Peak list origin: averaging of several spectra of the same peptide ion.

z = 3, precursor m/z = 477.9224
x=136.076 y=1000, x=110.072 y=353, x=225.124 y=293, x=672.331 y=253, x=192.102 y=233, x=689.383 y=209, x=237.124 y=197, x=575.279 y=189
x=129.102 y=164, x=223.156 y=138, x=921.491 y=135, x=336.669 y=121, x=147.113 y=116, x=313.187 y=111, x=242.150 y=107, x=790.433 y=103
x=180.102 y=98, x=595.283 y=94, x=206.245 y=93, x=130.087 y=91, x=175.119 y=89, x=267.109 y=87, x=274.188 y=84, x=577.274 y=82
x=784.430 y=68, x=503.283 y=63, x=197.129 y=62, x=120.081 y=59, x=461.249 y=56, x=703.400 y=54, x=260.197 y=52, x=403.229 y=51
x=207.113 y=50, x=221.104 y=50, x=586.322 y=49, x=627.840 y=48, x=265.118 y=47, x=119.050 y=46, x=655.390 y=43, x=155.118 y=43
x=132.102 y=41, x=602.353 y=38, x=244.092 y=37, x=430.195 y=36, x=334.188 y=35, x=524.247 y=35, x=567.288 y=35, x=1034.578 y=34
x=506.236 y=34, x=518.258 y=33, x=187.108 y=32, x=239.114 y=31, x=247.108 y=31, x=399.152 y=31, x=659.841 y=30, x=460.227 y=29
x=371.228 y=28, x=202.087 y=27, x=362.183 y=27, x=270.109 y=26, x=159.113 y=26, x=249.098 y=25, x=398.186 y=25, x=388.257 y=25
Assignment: LM[+15.9949]HIHENRPGVL
Posterior probability: 90%
PTMs: oxidation on M2 | Elemental formula: C62H102N20O17S | Matched intensity: 16%
Matched peaks: 110.072 imm. H | 132.102 y1+ | 197.129 b2-CH4SO+ | 334.188 b3-CH4SO+ | 398.186 b3+ | 461.249 y8++ | 586.322 y10++ | 627.840 y11-CH4SO++ | 655.390 y6+ | 659.841 y11++ | 784.430 y7+ | 921.491 y8+ | 1034.578 y9+

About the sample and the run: The biological material was derived from Escherichia coli. Fragmentation method: HCD.